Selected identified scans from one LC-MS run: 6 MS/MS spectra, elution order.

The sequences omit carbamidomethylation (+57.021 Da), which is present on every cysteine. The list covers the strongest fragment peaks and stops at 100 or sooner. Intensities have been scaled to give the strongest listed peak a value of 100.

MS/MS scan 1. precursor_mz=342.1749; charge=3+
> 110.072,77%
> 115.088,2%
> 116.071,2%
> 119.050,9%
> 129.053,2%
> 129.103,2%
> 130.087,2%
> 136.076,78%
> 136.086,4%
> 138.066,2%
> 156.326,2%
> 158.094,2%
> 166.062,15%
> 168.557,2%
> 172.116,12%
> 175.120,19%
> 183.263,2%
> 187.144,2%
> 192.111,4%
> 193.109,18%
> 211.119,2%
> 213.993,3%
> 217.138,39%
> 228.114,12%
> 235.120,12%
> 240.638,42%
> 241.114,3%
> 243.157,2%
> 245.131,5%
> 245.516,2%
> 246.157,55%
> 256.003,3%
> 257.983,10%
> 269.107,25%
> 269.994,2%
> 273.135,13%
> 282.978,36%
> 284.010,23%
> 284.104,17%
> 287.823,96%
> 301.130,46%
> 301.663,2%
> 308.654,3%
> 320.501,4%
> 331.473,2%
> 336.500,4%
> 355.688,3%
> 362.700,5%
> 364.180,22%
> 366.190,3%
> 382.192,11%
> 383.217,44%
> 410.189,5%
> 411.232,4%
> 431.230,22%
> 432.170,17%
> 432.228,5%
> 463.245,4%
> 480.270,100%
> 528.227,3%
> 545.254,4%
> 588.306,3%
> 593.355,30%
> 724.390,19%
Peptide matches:
1) YHMLPHAR - confident, 99%
Formula: C46H69N15O10S; Share of listed intensity explained: 76%; Cleavages seen: 7 of 7; Protein's organism: Homo sapiens; Order not shown by the fragments: none
Assignments:
y1: 175.120
y2: 246.157
y3: 383.217
y3^2+: 192.111
y4: 480.270
y4^2+: 240.638
y5: 593.355
y6: 724.390
y6^2+: 362.700
y7^2+: 431.230
y7^3+: 287.823
b2: 301.130
b3: 432.170
b4: 545.254
b4^2+: 273.135
y1-NH3: 158.094
y3-NH3: 366.190
y4-NH3: 463.245
precursor-NH3^3+: 336.500
int ML-CO: 217.138
int PH: 235.120
int HM-CO: 241.114
int ML: 245.131
int HM: 269.107
int HML: 382.192
imm H: 110.072
imm Y: 136.076

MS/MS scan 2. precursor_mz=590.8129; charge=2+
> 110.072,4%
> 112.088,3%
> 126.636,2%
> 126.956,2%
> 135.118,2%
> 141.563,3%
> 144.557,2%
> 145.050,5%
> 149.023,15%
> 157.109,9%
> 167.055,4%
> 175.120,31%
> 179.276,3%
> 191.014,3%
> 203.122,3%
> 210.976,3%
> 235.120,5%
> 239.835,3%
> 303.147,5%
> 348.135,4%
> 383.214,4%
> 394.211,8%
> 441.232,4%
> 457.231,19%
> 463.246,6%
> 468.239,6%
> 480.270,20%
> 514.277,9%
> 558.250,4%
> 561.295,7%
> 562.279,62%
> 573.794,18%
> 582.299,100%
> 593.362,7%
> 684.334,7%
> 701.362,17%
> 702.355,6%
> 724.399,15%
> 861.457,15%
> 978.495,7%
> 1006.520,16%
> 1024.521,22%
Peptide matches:
1) RYHMLPHAR - confident, 99%
Formula: C52H81N19O11S; Share of listed intensity explained: 63%; Cleavages seen: 8 of 8; Protein's organism: Homo sapiens; Order not shown by the fragments: none
Assignments:
y1: 175.120
y3: 383.214
y4: 480.270
y5: 593.362
y6: 724.399
y7: 861.457
y8: 1024.521
b3: 457.231
b5: 701.362
b7^2+: 468.239
b8: 1006.520
y1-H2O: 157.109
y4-NH3: 463.246
b2-NH3: 303.147
b5-NH3: 684.334
precursor-NH3^2+: 582.299
int PH: 235.120
imm H: 110.072
imm R-NH3: 112.088

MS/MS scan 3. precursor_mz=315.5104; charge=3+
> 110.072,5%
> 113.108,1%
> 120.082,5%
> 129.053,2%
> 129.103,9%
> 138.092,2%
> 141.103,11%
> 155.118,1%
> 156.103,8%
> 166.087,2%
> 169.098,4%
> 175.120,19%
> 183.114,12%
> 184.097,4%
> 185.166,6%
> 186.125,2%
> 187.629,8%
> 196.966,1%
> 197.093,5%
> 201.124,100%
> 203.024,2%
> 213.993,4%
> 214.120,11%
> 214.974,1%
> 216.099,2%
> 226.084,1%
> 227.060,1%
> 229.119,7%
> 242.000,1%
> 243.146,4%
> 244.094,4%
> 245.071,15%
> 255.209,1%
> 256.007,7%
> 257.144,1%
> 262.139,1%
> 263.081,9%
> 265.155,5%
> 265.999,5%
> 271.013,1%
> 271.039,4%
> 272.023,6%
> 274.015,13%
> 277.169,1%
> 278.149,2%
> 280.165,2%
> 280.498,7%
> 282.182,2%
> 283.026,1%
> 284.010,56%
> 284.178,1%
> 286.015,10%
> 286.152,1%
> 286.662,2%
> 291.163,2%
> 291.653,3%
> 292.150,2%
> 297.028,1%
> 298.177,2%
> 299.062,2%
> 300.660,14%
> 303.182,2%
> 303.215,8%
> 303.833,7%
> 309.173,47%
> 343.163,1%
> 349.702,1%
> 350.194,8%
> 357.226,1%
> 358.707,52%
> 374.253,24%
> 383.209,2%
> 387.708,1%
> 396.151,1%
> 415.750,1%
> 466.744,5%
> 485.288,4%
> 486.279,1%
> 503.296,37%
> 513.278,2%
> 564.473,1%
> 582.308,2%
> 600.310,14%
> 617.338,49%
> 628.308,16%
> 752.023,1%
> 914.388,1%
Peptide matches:
1) DLVNEAKR - confident, 99%
Formula: C39H69N13O14; Share of listed intensity explained: 58%; Cleavages seen: 7 of 7; Protein's organism: Homo sapiens; Order not shown by the fragments: none
Assignments:
y1: 175.120
y2: 303.215
y3: 374.253
y3^2+: 187.629
y4: 503.296
y5: 617.338
y5^2+: 309.173
y6^2+: 358.707
y7^3+: 277.169
b2: 229.119
y3-NH3: 357.226
y4-H2O: 485.288
y4-H2O^2+: 243.146
y5-NH3: 600.310
y5-NH3^2+: 300.660
y6-H2O^2+: 349.702
y6-NH3^2+: 350.194
a2: 201.124
int VN-CO: 186.125
int VN: 214.120
int NE-CO: 216.099
int NE-H2O: 226.084
int NE: 244.094
int VNE: 343.163

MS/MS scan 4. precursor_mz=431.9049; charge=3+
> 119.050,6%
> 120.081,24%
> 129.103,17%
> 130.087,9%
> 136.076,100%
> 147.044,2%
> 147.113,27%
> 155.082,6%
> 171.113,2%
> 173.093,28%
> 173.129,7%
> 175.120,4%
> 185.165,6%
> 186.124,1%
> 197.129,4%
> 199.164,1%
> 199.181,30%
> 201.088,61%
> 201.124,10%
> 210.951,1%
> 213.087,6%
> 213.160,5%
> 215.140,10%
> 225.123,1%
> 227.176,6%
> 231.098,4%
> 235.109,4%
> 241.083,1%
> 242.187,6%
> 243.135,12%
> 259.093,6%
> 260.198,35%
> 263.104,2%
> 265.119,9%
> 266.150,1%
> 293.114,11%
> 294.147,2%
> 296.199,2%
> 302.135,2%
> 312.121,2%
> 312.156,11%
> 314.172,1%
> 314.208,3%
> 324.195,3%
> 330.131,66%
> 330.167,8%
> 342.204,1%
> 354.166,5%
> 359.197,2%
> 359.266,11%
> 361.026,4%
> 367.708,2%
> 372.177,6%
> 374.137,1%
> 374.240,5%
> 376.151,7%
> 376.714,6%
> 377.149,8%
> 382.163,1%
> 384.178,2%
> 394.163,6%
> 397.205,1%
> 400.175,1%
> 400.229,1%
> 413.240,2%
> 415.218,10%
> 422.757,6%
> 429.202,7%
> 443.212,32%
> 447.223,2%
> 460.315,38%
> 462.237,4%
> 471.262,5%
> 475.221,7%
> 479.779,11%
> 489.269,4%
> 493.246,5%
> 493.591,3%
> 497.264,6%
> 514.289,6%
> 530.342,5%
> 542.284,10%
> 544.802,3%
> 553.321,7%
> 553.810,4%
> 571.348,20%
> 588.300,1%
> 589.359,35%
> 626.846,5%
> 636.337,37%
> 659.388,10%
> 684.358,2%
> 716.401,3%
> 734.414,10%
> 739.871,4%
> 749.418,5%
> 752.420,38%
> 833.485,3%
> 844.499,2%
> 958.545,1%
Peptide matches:
1) AEELVYETVIK - confident, 99%
Formula: C59H96N12O20; Share of listed intensity explained: 72%; Cleavages seen: 9 of 10; Protein's organism: Homo sapiens; Order not shown by the fragments: A1-E2
Assignments:
y1: 147.113
y2: 260.198
y3: 359.266
y4: 460.315
y5: 589.359
y6: 752.420
y6^2+: 376.714
b2: 201.088
b3: 330.131
b4: 443.212
b5: 542.284
y1-H2O: 129.103
y1-NH3: 130.087
y2-H2O: 242.187
y5-H2O: 571.348
y6-H2O: 734.414
y6-H2O^2+: 367.708
y7-H2O: 833.485
b3-H2O: 312.121
a2: 173.093
a3: 302.135
a4: 415.218
a5: 514.289
int TV-CO: 173.129
int LV-CO: 185.165
int TV: 201.124
int ET-H2O: 213.087
int LV: 213.160
int EL-CO: 215.140
int EL-H2O: 225.123
int ET: 231.098
int EE-H2O: 241.083
int EL: 243.135
int EE: 259.093
int YE-CO: 265.119
int YE: 293.114
int TVI-H2O: 296.199
int ETV-H2O: 312.156
int TVI: 314.208
int ELV-H2O: 324.195
int ETV: 330.167
int ELV: 342.204
int EEL-H2O: 354.166
int EEL: 372.177
int YET-H2O: 376.151
int YET: 394.163
imm Y: 136.076

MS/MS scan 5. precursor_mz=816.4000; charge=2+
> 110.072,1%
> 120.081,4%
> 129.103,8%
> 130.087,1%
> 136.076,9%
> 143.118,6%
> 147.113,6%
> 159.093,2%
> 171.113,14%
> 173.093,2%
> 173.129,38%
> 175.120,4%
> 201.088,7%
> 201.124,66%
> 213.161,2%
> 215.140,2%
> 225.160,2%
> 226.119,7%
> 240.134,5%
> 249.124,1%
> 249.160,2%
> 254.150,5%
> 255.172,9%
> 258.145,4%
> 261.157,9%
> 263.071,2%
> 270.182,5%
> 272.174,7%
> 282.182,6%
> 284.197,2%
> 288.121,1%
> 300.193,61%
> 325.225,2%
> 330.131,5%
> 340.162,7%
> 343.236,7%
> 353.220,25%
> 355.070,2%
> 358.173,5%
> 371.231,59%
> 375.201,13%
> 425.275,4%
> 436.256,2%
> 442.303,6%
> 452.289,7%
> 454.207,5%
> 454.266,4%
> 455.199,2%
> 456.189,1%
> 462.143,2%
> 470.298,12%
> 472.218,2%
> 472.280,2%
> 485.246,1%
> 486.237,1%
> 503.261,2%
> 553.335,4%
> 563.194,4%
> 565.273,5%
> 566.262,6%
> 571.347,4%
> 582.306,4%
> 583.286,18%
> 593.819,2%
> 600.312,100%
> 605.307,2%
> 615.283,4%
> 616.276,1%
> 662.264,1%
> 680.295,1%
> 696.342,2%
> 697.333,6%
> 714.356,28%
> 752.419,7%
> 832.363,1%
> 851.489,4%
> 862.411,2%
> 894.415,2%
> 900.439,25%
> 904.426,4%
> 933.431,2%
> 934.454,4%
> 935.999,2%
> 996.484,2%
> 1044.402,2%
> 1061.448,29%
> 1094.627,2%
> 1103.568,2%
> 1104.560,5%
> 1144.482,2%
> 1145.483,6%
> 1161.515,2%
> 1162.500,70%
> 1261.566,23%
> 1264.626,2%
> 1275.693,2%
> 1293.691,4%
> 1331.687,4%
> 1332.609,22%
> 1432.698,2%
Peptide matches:
1) SLVAVTCWN(+0.98)PQNNK - confident, 99%
Formula: C70H110N20O23S; Share of listed intensity explained: 74%; Cleavages seen: 10 of 13; Protein's organism: Homo sapiens; Order not shown by the fragments: S1-L2, C7-N9
Assignments:
y1: 147.113
y2: 261.157
y3: 375.201
y4: 503.261
y5: 600.312
y8: 1061.448
y9: 1162.500
y10: 1261.566
y11: 1332.609
b2: 201.124
b3: 300.193
b4: 371.231
b5: 470.298
b6: 571.347
y1-H2O: 129.103
y1-NH3: 130.087
y3-NH3: 358.173
y4-H2O: 485.246
y4-NH3: 486.237
y5-NH3: 583.286
y9-H2O: 1144.482
y9-NH3: 1145.483
b3-H2O: 282.182
b4-H2O: 353.220
b5-H2O: 452.289
b6-H2O: 553.335
a2: 173.129
a4: 343.236
a5: 442.303
int VA-CO: 143.118
int VA: 171.113
int LV: 213.161
int PQ: 226.119
int VAV: 270.182
int LVA: 284.197
int PQN: 340.162
int PQNN: 454.207
int CWN(+0.98): 462.143
int TCWN(+0.98): 563.194
imm W: 159.093

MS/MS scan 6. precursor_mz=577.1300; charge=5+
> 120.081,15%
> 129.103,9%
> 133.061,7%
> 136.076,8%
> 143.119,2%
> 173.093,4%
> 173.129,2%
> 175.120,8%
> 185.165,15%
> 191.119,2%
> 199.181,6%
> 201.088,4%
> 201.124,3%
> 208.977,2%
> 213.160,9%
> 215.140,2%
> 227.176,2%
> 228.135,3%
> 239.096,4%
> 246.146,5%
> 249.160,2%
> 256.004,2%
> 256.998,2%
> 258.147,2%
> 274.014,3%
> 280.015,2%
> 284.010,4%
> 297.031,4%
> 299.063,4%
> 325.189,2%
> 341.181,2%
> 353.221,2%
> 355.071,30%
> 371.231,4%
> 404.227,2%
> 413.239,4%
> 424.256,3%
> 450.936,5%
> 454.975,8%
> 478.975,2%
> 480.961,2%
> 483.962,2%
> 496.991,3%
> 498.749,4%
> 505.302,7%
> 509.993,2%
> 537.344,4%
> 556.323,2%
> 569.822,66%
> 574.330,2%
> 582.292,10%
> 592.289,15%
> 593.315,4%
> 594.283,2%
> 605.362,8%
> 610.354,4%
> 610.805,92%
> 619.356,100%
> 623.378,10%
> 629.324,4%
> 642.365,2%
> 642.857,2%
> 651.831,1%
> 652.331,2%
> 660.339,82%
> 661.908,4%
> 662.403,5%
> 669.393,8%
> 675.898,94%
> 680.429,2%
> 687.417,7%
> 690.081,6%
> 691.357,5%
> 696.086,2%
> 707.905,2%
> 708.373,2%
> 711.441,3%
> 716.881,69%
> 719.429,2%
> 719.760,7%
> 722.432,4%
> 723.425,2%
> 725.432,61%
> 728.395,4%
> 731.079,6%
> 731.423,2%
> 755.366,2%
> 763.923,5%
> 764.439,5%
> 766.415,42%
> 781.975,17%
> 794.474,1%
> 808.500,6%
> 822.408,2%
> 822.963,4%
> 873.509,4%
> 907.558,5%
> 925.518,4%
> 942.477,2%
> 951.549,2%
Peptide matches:
1) TRPRLSAGVAEVIVLVGGRQMVGMTQR - confident, 99%
Formula: C122H217N41O35S2; Share of listed intensity explained: 71%; Cleavages seen: 12 of 26; Protein's organism: Homo sapiens; Order not shown by the fragments: T1-A10, G18-M21, G23-M24, T25-Q26
Assignments:
y1: 175.120
y3: 404.227
y5: 592.289
y6: 691.357
y10^2+: 582.292
y11^2+: 610.805
y12^2+: 660.339
y13^2+: 716.881
y14^2+: 766.415
y15^2+: 822.963
b10^2+: 505.302
b11^2+: 569.822
b12^2+: 619.356
b12^3+: 413.239
b13^2+: 675.898
b13^3+: 450.936
b14^2+: 725.432
b14^3+: 483.962
b15^2+: 781.975
y12-NH3^2+: 651.831
y13-NH3^2+: 708.373
b12-H2O^2+: 610.354
int AE-CO: 173.093
int LS-CO: 173.129
int VI-CO: 185.165
int AE: 201.088
int LS: 201.124
int VI: 213.160
int AGV: 228.135
y12-NH3^2+ isotope: 652.331

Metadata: The sample derives from Homo sapiens. Proteins were proteolysed with trypsin. The experiment used HCD for fragmentation.